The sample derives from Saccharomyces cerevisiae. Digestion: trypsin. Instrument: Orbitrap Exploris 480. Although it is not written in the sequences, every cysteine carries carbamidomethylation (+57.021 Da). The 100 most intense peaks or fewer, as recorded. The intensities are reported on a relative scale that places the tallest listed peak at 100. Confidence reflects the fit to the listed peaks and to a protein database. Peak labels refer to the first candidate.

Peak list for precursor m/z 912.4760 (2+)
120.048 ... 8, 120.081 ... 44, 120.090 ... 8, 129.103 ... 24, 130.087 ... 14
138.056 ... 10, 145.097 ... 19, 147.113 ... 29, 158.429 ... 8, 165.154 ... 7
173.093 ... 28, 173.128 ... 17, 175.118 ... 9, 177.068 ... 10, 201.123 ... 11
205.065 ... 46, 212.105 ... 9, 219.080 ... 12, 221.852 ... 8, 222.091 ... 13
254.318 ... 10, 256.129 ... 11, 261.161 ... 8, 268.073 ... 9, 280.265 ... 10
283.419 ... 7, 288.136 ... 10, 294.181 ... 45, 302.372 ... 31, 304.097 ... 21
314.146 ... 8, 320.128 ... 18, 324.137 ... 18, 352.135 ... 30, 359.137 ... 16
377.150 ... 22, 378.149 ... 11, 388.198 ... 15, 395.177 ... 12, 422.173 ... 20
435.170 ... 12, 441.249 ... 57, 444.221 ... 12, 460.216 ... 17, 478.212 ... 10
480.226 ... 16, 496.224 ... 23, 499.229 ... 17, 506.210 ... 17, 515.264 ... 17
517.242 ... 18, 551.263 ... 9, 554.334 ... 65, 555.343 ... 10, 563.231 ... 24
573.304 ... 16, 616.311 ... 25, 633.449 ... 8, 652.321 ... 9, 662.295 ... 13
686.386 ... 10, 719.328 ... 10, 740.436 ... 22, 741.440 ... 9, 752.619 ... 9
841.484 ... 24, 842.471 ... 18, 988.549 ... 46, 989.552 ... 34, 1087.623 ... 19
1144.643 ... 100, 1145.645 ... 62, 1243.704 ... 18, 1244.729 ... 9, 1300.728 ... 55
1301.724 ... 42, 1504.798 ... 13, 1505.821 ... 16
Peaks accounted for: 147.113: y1; 294.181: y2; 441.249: y3; 554.334: y4; 740.436: y6; 841.484: y7; 988.549: y8; 1087.623: y9; 1144.643: y10; 1243.704: y11; 1300.728: y12; 173.093: b2; 320.128: b3; 377.150: b4; 129.103: y1-H2O; 130.087: y1-NH3; 256.129: b3-CH4SO; 359.137: b4-H2O; 460.216: b5-CH4SO; 506.210: b5-H2O; 517.242: b6-CH4SO; 563.231: b6-H2O; 616.311: b7-CH4SO; 662.295: b7-H2O; 145.097: a2; 177.068: internal-M[+15.9949]G-CO; 205.065: internal-M[+15.9949]G; 219.080: internal-AM[+15.9949]; 261.161: internal-LF; 352.135: internal-M[+15.9949]GF; 120.081: immonium F; 741.440: y6 isotope; 989.552: y8 isotope; 1145.645: y10 isotope; 1301.724: y12 isotope
Best candidate: TAM[+15.9949]GFGVGVFTSVLFFK - confident
Elemental formula: C88H130N18O22S; Theoretical neutral mass: 1822.9328 Da; Precursor mass error: +2.6 ppm; Bonds covered: 14 of 16; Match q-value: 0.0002; Organism: Saccharomyces cerevisiae; Residues whose order the peaks leave open: T1-A2, S12-V13